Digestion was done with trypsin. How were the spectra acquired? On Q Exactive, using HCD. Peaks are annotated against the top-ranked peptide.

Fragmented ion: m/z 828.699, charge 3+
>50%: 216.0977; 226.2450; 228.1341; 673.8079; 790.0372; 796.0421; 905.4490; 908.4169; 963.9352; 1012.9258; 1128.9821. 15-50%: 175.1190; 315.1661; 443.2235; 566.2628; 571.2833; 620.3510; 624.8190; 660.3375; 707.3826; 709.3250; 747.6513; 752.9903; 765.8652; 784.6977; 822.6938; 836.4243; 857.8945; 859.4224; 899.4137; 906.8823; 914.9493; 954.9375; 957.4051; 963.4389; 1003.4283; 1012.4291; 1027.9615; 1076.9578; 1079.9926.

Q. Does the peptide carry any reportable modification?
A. Yes, the peptide carries phosphorylation on S8 and phosphorylation on S15.

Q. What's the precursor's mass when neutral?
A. From (m/z − 1.00728) × 3 we get 2483.075 Da.

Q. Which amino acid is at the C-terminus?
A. R = arginine.

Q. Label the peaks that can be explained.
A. y1 = 175.12 | int. SQ = 216.10 | b3 = 228.13 | b4 = 315.17 | b5 = 443.22 | y9^2+ = 566.26 | b6 = 571.28 | y5 = 620.35 | y11-98^2+ = 624.82 | y12-98^2+ = 660.34 | y11^2+ = 673.81 | y6 = 707.38 | y12^2+ = 709.33 | y19^3+ = 752.99 | y13^2+ = 765.87 | prec-98^3+ = 796.04 | prec-18^3+ = 822.69 | y7 = 836.42 | y15-98^2+ = 857.89 | y8-98 = 905.45 | y15^2+ = 906.88 | y16-98^2+ = 908.42 | y16^2+ = 957.41 | y8 = 1003.43 | y17-18^2+ = 1012.43 | y17-17^2+ = 1012.93 | y18-17^2+ = 1076.96 | y19-98^2+ = 1079.99 | y19^2+ = 1128.98

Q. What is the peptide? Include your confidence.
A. GGISQQTS[Phospho]DLASQKS[Phospho]ESGLQFR (very high)